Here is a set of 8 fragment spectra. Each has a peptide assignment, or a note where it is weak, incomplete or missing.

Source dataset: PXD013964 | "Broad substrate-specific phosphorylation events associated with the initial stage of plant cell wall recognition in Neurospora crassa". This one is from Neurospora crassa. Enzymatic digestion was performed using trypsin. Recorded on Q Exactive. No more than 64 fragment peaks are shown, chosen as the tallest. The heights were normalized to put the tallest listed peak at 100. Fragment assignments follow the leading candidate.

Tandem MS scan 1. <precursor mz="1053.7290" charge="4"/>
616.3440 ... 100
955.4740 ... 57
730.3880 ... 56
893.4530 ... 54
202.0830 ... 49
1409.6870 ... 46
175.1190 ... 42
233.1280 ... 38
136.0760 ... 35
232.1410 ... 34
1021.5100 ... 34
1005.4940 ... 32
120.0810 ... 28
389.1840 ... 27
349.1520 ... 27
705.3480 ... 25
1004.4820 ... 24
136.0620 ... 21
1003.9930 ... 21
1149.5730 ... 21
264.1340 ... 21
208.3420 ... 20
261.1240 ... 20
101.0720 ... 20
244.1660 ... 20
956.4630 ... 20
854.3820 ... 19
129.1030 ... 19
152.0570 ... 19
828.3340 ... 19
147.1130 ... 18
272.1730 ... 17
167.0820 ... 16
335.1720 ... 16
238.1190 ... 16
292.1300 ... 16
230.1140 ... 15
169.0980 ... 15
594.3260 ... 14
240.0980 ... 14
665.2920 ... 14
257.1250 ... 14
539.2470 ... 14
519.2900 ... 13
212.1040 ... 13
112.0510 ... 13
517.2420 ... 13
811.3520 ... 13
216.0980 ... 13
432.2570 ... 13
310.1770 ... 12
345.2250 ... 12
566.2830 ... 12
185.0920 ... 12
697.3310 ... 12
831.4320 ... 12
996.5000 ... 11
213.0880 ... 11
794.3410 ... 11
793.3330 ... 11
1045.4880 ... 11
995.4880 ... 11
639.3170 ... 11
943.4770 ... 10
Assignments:
y1 175.12
y2 232.14
y3 345.23
y4 432.26
y5 519.29
y6 616.34
y7 730.39
y8 893.45
y9 1021.51
y10 1149.57
y12 1409.69
y12++ 705.35
b2 202.08
b3 349.15
b6 665.29
y9-NH3 1004.48
y10-H2O++ 566.28
internal PS-H2O 167.08
internal PA 169.10
internal PS 185.09
internal NP 212.10
internal TQ 230.11
internal YP-CO 233.13
internal QQ 257.13
internal YP 261.12
internal QY-CO 264.13
internal QY 292.13
internal QYP 389.18
internal PYQQ 517.24
internal PPATQV 594.33
imm. Q 101.07
imm. F 120.08
imm. Y 136.08
y9-NH3 isotope 1005.49
Suggested sequence: SNFSTQYPAS[Phospho]PPATQVPHNPGGQQQTPYQQYNPSSLGR at M+2, probability 70% or SNFSTQYPASPPATQVPHNPGGQQQT[Phospho]PYQQYNPSSLGR at M+2, probability 5%
Same sequence; the site is what is uncertain.
Neutral mass: 4210.887 Da (M+2 peak)

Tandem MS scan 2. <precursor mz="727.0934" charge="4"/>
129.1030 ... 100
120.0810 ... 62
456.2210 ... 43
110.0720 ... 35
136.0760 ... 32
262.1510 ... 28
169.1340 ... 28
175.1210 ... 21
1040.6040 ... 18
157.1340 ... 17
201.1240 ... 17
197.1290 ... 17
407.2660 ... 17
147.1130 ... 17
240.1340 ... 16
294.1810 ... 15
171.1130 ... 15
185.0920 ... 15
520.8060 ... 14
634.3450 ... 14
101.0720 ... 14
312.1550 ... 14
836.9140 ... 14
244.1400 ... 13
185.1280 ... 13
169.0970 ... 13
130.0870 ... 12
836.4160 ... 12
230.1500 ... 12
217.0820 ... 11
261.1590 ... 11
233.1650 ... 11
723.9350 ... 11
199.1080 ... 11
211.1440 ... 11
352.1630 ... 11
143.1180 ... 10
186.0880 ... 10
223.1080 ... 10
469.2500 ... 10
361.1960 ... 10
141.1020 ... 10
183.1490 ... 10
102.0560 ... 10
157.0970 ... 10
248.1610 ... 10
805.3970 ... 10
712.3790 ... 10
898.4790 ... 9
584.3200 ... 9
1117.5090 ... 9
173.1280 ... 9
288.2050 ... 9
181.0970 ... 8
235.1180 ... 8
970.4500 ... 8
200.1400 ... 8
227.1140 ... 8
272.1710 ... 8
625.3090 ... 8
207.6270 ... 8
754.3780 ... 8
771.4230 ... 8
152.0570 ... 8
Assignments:
y1 175.12
y2 262.15
y6 754.38
y8 970.45
y14++ 836.42
b2 244.14
b4 469.25
b10 1117.51
b2-NH3 227.11
b6-H3PO4 625.31
internal PVD 312.16
imm. Q 101.07
imm. E 102.06
imm. F 120.08
imm. Y 136.08
y14++ isotope 836.91
Suggested sequence: SRPQSS[Phospho]PTPVDPLSEKFSETYLDSR at M+2, probability 45% or SRPQSSPT[Phospho]PVDPLSEKFSETYLDSR at M+2, probability 30% or SRPQS[Phospho]SPTPVDPLSEKFSETYLDSR at M+2, probability 20%
Same sequence; the site is what is uncertain.
Protein: J domain-containing protein (NCU05199, V5IMV3)
Neutral mass: 2904.344 Da (M+2 peak)

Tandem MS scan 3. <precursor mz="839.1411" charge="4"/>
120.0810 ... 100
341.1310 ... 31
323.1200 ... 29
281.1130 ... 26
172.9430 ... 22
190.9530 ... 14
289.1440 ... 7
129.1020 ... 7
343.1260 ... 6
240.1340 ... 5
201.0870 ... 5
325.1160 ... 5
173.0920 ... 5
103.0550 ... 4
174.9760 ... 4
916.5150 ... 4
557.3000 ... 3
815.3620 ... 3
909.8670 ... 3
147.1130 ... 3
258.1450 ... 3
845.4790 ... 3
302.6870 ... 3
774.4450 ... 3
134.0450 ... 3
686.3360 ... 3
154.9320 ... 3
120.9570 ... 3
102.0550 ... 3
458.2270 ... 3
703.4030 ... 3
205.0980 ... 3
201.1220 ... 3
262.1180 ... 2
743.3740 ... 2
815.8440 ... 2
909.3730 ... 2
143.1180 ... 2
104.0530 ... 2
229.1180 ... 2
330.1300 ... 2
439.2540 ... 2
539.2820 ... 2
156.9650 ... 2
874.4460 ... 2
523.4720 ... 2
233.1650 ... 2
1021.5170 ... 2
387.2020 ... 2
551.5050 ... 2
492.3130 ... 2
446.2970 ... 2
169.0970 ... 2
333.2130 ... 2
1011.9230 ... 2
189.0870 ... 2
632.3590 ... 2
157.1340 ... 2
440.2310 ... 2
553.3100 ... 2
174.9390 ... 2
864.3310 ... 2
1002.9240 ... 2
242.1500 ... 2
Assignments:
y1 147.11
y3 333.21
y4 446.30
y6 632.36
y7 703.40
y8 774.45
y9 845.48
y10 916.52
b2 189.09
y1-H2O 129.10
internal AVA 242.15
internal PAFA 387.20
imm. E 102.06
imm. F 120.08
Suggested sequence: STSEST[Phospho]PTPTT[Phospho]PAFAATATSAAGAVAAAAADLSVK at M+1, probability 10% or STS[Phospho]ESTPTPTT[Phospho]PAFAATATSAAGAVAAAAADLSVK at M+1, probability 5% or STSEST[Phospho]PT[Phospho]PTTPAFAATATSAAGAVAAAAADLSVK at M+1, probability 5% or STSESTPT[Phospho]PTT[Phospho]PAFAATATSAAGAVAAAAADLSVK at M+1, probability 5%
Same sequence; the site is what is uncertain.
Neutral mass: 3352.535 Da (M+1 peak)

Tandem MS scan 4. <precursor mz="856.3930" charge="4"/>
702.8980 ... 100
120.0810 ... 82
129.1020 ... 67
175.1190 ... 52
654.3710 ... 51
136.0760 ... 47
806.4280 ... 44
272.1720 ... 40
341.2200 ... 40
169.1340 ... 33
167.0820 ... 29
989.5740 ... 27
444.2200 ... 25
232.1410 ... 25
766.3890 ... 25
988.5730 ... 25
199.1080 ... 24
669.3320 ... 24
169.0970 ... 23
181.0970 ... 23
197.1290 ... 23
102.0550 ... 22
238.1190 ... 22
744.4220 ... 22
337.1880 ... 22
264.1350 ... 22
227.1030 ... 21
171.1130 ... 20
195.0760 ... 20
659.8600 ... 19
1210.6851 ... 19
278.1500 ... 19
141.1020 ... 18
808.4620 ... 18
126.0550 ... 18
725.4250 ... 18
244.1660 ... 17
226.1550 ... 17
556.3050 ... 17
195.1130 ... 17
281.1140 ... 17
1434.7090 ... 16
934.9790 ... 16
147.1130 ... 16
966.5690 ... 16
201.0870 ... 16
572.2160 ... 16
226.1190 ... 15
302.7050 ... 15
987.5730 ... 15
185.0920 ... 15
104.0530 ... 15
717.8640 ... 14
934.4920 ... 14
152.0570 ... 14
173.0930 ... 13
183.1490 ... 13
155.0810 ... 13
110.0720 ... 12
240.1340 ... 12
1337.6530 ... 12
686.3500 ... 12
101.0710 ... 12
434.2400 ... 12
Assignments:
y1 175.12
y4 556.31
y12 1337.65
y12++ 669.33
y13 1434.71
y13++ 717.86
y14++ 766.39
y18-H3PO4++ 934.49
imm. Q 101.07
imm. E 102.06
imm. M 104.05
imm. H 110.07
imm. F 120.08
Suggested sequence: MMSQSSEASTSSVAAPVAS[Phospho]PPPPADVSTNPFHR at M+2, probability 25% or MMS[Phospho]QSSEASTSSVAAPVASPPPPADVSTNPFHR at M+2, probability 5% or MMSQS[Phospho]SEASTSSVAAPVASPPPPADVSTNPFHR at M+2, probability 5% or MMSQSS[Phospho]EASTSSVAAPVASPPPPADVSTNPFHR at M+2, probability 5%
Same sequence; the site is what is uncertain.
Neutral mass: 3421.543 Da (M+2 peak)

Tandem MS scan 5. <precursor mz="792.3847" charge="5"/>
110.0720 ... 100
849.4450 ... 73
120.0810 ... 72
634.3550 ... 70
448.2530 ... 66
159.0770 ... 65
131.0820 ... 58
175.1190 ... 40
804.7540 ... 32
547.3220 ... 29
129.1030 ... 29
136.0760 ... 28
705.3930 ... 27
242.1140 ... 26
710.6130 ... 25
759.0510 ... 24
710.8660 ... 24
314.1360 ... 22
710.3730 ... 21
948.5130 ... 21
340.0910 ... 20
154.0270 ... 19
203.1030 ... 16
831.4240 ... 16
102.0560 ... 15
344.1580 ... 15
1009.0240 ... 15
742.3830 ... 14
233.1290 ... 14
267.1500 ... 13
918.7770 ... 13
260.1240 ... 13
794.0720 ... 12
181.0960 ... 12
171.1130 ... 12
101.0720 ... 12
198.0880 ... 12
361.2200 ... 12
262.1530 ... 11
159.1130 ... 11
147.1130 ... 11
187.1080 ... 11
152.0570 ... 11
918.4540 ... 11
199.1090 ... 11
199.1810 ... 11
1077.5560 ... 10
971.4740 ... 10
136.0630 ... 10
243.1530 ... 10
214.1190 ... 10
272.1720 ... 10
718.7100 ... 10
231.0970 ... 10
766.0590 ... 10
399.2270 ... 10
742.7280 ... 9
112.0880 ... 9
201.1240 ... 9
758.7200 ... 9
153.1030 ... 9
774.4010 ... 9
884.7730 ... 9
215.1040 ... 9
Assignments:
y1 175.12
y2 262.15
y3 361.22
y4 448.25
y5 547.32
y6 634.36
y7 705.39
y9 849.45
y10 948.51
y11 1077.56
b2 159.08
b3 260.12
y20-H2O++ 971.47
b3-H2O 242.11
a2 131.08
internal SV-CO 159.11
internal TP-CO 171.11
internal TP-H2O 181.10
internal SV 187.11
internal TP 199.11
internal ET-CO 203.10
internal ET 231.10
imm. Q 101.07
imm. E 102.06
imm. H 110.07
imm. R-NH3 112.09
imm. Y 136.08
Suggested sequence: SATPYGQNHAGS[Phospho]AIPRPVLETQHAATGSEVGSASVSVSR at M+1, probability 30% or SAT[Phospho]PYGQNHAGSAIPRPVLETQHAATGSEVGSASVSVSR at M+1, probability 20% or SATPYGQNHAGSAIPRPVLET[Phospho]QHAATGSEVGSASVSVSR at M+1, probability 15% or SATPYGQNHAGSAIPRPVLETQHAAT[Phospho]GSEVGSASVSVSR at M+1, probability 10%
Same sequence; the site is what is uncertain.
Neutral mass: 3956.887 Da (M+1 peak)

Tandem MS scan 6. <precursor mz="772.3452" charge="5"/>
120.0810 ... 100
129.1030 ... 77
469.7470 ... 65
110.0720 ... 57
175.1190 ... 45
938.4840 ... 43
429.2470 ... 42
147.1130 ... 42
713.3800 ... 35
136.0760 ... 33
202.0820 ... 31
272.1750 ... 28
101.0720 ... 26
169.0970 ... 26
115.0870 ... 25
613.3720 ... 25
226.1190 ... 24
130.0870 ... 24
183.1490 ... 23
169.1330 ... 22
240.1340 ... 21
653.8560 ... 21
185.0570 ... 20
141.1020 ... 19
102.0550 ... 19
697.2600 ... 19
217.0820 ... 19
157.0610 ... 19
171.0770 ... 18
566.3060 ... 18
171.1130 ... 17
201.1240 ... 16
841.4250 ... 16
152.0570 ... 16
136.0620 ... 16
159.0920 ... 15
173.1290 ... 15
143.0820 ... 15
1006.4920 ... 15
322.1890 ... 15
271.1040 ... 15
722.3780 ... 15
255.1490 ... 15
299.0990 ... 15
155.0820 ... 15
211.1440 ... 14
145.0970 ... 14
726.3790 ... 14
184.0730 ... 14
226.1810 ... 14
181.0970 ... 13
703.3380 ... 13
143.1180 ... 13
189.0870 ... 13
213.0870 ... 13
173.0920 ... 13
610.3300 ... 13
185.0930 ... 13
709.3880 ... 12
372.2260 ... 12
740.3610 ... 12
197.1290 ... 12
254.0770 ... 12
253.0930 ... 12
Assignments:
y1 147.11
y3 372.23
y4 429.25
y5 566.31
y6 713.38
y7 841.43
y8 938.48
y8++ 469.75
b2 202.08
y1-H2O 129.10
y1-NH3 130.09
b2-H2O 184.07
b2-NH3 185.06
b3-H2O 271.10
internal APA 240.13
imm. Q 101.07
imm. E 102.06
imm. H 110.07
imm. F 120.08
Suggested sequence: SNSNDS[Phospho]TGIARPVDAPAASNASSHEAQSDPQFHGPQK at M+2, probability 15% or SNSNDSTGIARPVDAPAASNASSHEAQS[Phospho]DPQFHGPQK at M+2, probability 10% or SNS[Phospho]NDSTGIARPVDAPAASNASSHEAQSDPQFHGPQK at M+2, probability 10% or SNSNDST[Phospho]GIARPVDAPAASNASSHEAQSDPQFHGPQK at M+2, probability 5%
Same sequence; the site is what is uncertain.
Neutral mass: 3856.690 Da (M+2 peak)

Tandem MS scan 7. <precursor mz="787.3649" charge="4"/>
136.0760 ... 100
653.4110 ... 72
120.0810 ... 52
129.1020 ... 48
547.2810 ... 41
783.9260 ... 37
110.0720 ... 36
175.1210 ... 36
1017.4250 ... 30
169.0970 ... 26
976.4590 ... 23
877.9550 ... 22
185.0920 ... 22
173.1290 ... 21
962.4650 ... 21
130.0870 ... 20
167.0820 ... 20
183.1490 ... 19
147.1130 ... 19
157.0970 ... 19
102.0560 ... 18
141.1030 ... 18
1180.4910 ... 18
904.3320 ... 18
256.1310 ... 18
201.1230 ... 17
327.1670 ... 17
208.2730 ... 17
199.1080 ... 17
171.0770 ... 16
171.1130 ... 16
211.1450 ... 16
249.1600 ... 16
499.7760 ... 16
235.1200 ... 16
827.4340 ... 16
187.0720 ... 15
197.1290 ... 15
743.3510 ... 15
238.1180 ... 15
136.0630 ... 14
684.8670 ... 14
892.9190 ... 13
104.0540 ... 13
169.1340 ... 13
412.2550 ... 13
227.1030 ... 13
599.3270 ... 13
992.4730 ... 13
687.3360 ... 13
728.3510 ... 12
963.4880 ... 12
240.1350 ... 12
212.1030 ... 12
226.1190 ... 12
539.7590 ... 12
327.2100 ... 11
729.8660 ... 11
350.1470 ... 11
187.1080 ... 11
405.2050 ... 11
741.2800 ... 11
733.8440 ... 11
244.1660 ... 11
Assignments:
y1 175.12
y5 547.28
y9++ 499.78
y13++ 733.84
b6 741.28
b7 904.33
b8 1017.43
b9 1180.49
y13-H3PO4++ 684.87
y15-H3PO4++ 783.93
y16-H3PO4++ 827.43
y17-H3PO4++ 877.96
imm. M 104.05
imm. H 110.07
imm. Y 136.08
Suggested sequence: MNGDHWYLYITSPTSSLT[Phospho]PPRTPTSSR at M+1, probability 35% or MNGDHWYLYITSPTSS[Phospho]LTPPRTPTSSR at M+1, probability 25% or MNGDHWYLYITSPTS[Phospho]SLTPPRTPTSSR at M+1, probability 20% or MNGDHWYLYITSPTSSLTPPRT[Phospho]PTSSR at M+1, probability 10%
Same sequence; the site is what is uncertain.
Protein: adenosylmethionine decarboxylase (spe-2, Q1K889)
Neutral mass: 3145.430 Da (M+1 peak)

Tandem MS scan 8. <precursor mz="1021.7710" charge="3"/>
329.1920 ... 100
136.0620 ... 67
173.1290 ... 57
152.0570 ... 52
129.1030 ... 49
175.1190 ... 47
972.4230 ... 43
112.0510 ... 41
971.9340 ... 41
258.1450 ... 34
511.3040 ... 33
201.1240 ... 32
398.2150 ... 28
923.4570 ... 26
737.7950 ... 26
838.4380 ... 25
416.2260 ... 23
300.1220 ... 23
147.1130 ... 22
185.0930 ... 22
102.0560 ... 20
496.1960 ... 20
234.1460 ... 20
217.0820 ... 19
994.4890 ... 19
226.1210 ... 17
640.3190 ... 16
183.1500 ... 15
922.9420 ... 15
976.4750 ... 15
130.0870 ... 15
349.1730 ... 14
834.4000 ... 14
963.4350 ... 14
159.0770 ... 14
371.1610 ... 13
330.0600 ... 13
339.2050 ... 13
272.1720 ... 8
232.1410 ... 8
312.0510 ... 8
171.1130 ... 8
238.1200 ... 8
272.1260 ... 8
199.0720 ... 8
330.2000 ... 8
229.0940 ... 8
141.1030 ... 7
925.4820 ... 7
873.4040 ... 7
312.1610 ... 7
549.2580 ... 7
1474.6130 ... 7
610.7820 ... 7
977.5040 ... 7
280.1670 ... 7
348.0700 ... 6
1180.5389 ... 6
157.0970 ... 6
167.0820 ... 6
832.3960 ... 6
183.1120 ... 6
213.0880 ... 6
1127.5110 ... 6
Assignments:
y1 175.12
y2 232.14
y3 329.19
y4 496.20
b2 201.12
y4-H3PO4 398.22
y5-H3PO4 511.30
y8-H3PO4 838.44
y9-H3PO4 925.48
b2-H2O 183.11
b3-H2O 312.16
a2 173.13
internal SSP 272.13
internal PIQ 339.21
imm. E 102.06
Suggested sequence: LSETASSPIQNGTSEANNAS[Phospho]SPTELS[Phospho]PGR at M+1, probability 50% or LSETASS[Phospho]PIQNGTSEANNASSPTELS[Phospho]PGR at M+1, probability 10% or LSETASSPIQNGTSEANNASS[Phospho]PTELS[Phospho]PGR at M+1, probability 10% or LSETAS[Phospho]SPIQNGTSEANNASSPTELS[Phospho]PGR at M+1, probability 5%
Same sequence; the site is what is uncertain.
Neutral mass: 3062.291 Da (M+1 peak)